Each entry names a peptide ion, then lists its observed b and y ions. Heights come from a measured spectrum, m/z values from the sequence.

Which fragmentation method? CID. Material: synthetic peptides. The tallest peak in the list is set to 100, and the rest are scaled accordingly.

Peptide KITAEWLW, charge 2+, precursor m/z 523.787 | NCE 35
205.097 43 y1
242.186 1 b2
318.181 13 y2
343.234 4 b3
414.271 6 b4
421.742 5 b7++
504.261 22 y3
543.314 24 b5
633.303 4 y4
704.340 4 y5
729.393 16 b6
805.388 4 y6
842.477 100 b7

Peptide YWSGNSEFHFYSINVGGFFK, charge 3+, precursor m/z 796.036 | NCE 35
350.150 8 b2
437.182 1 b3
555.293 3 y5
639.830 5 y11++
654.361 2 y6
695.278 2 b6
708.359 2 y12++
709.794 3 b11++
753.310 2 b12++
768.404 8 y7
781.893 5 y13++
846.414 2 y14++
866.873 1 b14++
881.488 2 y8
889.930 3 y15++
916.407 1 b15++
946.952 3 y16++
968.520 4 y9
975.463 10 y17++
1018.979 100 y18++
1108.448 1 b9
1112.018 3 y19++
1120.497 4 b19++
1131.583 2 y10

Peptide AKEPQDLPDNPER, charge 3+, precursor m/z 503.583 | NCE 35
200.139 5 b2
201.111 4 y3++
258.132 2 y4++
329.182 4 b3
335.164 3 b6++
364.172 100 y6++
391.706 49 b7++
401.214 10 y3
420.714 10 y7++
426.235 1 b4
440.232 4 b8++
478.228 3 y8++
497.746 9 b9++
515.257 8 y4
542.257 1 y9++
554.293 11 b5
590.783 13 y10++
630.284 8 y5
655.305 19 y11++
667.815 1 b12++
669.320 10 b6
727.337 70 y6
782.404 38 b7

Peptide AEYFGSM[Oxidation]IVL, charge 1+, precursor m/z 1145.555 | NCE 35
491.290 1 y4
635.343 2 y6
655.272 2 b6
782.412 10 y7
802.308 11 b7
915.392 56 b8
945.475 12 y8
1014.460 100 b9

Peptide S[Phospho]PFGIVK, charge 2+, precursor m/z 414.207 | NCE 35
147.113 34 y1
246.181 44 y2
265.058 49 b2
282.181 2 y5++
330.708 67 y6++
359.265 14 y3
469.148 8 b4
563.355 100 y5
582.232 30 b5
660.408 40 y6
681.301 46 b6

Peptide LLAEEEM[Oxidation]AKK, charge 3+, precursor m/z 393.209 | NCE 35
227.175 9 b2
376.186 3 y6++
440.708 3 y7++
476.226 100 y8++
532.768 10 y9++

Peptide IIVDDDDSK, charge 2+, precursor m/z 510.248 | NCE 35
227.175 25 b2
234.145 2 y2
326.244 3 b3
397.164 1 y7++
441.271 1 b4
579.226 2 y5
694.253 14 y6
786.352 4 b7
793.321 100 y7
906.405 2 y8